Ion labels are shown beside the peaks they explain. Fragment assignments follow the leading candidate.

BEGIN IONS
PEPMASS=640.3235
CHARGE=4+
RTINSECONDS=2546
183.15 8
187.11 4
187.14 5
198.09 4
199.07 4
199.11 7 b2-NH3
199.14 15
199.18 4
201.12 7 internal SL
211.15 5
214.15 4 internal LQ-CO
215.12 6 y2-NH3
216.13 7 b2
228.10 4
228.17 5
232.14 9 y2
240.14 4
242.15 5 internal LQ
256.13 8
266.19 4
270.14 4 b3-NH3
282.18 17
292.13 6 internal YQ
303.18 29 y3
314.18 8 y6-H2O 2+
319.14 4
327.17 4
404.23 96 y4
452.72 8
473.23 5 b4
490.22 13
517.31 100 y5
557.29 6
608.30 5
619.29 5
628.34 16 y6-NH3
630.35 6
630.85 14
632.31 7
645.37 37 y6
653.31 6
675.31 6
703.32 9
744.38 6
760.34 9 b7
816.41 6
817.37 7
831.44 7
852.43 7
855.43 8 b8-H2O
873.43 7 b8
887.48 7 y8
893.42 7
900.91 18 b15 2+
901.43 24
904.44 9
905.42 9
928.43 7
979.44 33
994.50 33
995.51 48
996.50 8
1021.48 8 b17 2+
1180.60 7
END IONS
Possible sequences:
1) SKAE[+57.0215]AESLYQSKYEELQITAGR, very low
2) [+57.0215]-SKAEAESLYQSKYEELQITAGR, very low
3) SK[+57.0215]AEAESLYQSKYEELQITAGR, very low
These differ only in where the modification sits.
Measured neutral mass: 2557.265 Da

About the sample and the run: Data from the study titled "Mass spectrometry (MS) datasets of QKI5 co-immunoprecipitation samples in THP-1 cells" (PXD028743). The specimen is from Homo sapiens. The proteins were cleaved with trypsin. Setup: Q Exactive, HCD.